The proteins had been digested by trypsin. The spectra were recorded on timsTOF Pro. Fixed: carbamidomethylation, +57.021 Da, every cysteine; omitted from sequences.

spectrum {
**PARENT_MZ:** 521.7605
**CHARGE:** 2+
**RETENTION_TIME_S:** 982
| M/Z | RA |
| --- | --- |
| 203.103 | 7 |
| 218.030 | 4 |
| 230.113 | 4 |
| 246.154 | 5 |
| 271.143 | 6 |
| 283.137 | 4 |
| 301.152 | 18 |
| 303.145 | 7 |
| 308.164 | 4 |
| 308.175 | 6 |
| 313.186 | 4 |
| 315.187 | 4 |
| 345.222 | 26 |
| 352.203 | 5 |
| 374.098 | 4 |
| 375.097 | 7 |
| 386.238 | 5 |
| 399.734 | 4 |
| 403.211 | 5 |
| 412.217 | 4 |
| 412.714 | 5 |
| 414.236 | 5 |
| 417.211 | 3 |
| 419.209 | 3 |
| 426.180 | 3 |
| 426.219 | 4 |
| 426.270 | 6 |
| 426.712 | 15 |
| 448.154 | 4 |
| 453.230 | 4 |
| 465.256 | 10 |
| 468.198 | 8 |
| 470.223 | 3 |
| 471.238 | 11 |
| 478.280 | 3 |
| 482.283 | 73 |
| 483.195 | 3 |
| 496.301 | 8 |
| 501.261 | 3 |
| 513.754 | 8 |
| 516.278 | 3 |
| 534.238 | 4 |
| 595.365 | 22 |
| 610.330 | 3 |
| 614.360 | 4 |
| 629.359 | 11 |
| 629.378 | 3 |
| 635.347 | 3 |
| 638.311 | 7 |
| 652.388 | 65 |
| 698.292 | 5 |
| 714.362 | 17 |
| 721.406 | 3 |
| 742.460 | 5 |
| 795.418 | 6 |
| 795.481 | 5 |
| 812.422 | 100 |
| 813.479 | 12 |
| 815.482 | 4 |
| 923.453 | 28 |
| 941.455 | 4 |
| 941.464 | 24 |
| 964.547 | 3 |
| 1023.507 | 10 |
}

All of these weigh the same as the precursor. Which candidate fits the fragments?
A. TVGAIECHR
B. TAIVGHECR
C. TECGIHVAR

C

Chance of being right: 0.99
Assigned peaks:
246.154  y2
345.222  y3
482.283  y4
595.365  y5
652.388  y6
812.422  y7
941.464  y8
471.238  y8++
448.154  b4
698.292  b6
465.256  y4-NH3
923.453  y8-H2O
203.103  a2